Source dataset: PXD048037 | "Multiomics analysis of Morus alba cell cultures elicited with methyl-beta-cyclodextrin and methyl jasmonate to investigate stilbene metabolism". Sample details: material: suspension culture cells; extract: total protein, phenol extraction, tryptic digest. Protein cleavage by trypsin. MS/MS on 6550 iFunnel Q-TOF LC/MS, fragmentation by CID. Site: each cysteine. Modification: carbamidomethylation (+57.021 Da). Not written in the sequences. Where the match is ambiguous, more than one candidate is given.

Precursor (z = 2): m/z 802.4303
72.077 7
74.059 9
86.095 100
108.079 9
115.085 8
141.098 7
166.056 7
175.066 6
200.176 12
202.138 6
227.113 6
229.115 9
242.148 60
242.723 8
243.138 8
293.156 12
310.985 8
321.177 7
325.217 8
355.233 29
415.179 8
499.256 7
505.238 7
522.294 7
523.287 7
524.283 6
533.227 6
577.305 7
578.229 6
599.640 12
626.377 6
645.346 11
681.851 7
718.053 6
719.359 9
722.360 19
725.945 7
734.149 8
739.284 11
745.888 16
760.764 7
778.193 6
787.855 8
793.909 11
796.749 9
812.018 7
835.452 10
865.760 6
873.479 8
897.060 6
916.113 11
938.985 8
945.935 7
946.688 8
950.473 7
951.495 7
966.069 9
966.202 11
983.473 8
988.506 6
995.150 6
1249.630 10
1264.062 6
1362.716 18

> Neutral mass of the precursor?
1602.846 Da = 2 × (m/z − 1.00728).

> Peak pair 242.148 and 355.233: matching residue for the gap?
A residue mass of 113.084, that of leucine or isoleucine (L/I), matches the observed gap of 113.085.

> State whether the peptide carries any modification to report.
No, none to report.

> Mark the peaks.
522.294 (y4+), 722.360 (y6+), 835.452 (y7+), 950.473 (y8+), 1249.630 (y11+), 1362.716 (y12+), 681.851 (y12++), 745.888 (y13++), 242.148 (b2+), 355.233 (b3+), 523.287 (b5-H2O+), 793.909 (parent-NH3++), 229.115 (int DL), 415.179 (int ADLD), 86.095 (Imm-L/I)

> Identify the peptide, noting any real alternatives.
1. IQLADLDLAEFDIK | very high

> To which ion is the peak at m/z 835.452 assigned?
m/z 835.452 is y7+: the last 7 residues (LAEFDIK), charge 1+.